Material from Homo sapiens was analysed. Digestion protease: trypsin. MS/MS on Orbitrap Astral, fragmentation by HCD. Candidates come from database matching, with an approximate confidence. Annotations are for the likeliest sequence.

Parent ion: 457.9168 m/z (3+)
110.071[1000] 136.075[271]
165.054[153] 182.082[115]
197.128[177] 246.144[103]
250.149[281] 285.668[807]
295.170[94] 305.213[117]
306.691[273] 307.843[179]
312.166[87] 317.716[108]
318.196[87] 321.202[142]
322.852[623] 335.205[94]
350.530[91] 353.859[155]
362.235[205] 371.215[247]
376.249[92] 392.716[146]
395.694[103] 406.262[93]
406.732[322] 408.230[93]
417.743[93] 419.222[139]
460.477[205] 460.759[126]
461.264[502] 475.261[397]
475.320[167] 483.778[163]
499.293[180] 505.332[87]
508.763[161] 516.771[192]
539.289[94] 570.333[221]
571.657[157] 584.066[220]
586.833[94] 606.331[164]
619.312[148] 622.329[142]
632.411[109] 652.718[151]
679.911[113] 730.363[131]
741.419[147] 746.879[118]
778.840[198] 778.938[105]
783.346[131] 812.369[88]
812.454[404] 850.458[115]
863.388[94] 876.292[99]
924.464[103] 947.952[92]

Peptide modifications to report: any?
Reportable modification: yes; a TMTpro tag on the N-terminus.

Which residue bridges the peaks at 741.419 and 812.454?
A residue mass of 71.037, that of alanine (A), matches the observed gap of 71.035.

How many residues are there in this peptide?
9 residues long.

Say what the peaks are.
ion	m/z
immonium H	110.071
immonium Y	136.075
y1	182.082
tag ion	305.213
b3^2	306.691
b1	362.235
b4^2	371.215
b5^2	406.732
b6^2	475.261
b2	475.320
b7^2	539.289
b8-H2O^2	586.833
b4	741.419
b5	812.454

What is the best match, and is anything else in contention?
(+304.21)-GLHEAHQLY (0.99)

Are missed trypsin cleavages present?
None.